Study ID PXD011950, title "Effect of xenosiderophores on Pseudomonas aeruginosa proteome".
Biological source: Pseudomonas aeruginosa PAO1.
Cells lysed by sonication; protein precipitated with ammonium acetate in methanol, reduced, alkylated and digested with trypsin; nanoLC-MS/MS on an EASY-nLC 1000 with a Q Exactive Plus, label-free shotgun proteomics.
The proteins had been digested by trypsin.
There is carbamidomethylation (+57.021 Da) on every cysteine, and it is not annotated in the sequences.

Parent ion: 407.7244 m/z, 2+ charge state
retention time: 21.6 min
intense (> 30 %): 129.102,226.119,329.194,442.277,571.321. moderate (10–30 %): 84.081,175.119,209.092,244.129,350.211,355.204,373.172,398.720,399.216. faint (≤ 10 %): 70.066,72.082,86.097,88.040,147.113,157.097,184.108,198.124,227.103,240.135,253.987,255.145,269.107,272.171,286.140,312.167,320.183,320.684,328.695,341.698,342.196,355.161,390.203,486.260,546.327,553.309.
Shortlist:
- DKELGPR, 99%
Intensity explained: 67%
Cleavages seen: 6 of 6
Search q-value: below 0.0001
Residues the ladder does not order: none
Fragment matches: 571.321 y5; 442.277 y4; 329.194 y3; 226.119 b2-H2O; 350.211 y6^2; 84.081 K-NH3 immonium; 244.129 b2; 373.172 b3; 398.720 prec-H2O^2; 399.216 prec-NH3^2; 175.119 y1; 341.698 y6-NH3^2; 355.161 b3-H2O; 70.066 P immonium; 312.167 y3-NH3; 272.171 y2; 227.103 b2-NH3; 553.309 y5-H2O; 86.097 L/I immonium; 255.145 y2-NH3; 88.040 a1; 486.260 b4